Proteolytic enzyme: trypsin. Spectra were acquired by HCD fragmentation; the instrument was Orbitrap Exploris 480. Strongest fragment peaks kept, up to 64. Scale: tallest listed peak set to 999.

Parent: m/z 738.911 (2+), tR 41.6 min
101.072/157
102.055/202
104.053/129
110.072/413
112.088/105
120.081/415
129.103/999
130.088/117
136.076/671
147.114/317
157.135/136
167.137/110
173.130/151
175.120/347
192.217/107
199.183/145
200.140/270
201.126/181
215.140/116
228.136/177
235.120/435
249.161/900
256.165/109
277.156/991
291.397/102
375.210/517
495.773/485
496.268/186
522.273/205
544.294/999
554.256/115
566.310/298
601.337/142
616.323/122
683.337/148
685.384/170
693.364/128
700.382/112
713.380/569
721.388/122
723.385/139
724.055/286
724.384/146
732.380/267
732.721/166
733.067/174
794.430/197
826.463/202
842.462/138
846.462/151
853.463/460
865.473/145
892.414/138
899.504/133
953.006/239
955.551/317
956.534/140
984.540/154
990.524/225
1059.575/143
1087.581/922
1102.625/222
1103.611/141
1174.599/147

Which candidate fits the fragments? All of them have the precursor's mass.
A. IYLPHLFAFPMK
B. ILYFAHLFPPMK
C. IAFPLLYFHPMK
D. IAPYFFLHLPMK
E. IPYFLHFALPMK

IYLPHLFAFPMK, listed as A. Matching the b and y ions to the spectrum gives 11 for A, 5 for B, 3 for C, 3 for D and 5 for E.

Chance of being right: 0.99
Labelled peaks:
104.05,M immonium
110.07,H immonium
120.08,F immonium
129.10,y1-H2O
130.09,y1-NH3
136.08,Y immonium
147.11,y1
235.12,internal PH
249.16,a2
277.16,b2
375.21,y3
495.77,y8++
522.27,y4
544.29,y9++
566.31,internal PHLFA
713.38,internal PHLFAF
853.46,y7
955.55,b8
990.52,y8
1087.58,y9
1102.63,b9